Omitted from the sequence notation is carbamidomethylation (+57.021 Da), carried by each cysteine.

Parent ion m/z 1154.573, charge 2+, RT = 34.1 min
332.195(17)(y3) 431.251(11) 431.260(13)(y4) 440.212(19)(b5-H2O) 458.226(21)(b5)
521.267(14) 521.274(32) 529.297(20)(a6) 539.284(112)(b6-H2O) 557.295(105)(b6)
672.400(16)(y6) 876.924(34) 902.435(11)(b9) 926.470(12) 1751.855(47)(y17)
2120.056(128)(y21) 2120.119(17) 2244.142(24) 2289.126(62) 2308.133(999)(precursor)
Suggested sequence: TSPATVPTM[Oxidation]GTSTSTAEQIVQGK
Match probability: 90%
Calculated monoisotopic mass: 2307.1264 Da
Intensity explained: 88%
Cleavages seen: 7 of 22
Protein match: Cytochrome C (D1632_01175, A0A3M7LEV6)
Location: 22-44
Organism: Chryseobacterium nematophagum

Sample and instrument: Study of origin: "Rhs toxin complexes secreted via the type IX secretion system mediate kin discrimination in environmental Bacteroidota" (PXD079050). The analysed material came from Chryseobacterium nematophagum. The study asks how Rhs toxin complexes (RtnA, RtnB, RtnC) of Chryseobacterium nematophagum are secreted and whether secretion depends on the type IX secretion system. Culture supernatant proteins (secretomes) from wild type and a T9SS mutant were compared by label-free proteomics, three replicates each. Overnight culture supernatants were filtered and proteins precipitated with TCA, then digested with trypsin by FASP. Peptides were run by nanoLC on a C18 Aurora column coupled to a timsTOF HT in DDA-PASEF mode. Proteolysis was carried out with trypsin. Which instrument? timsTOF HT.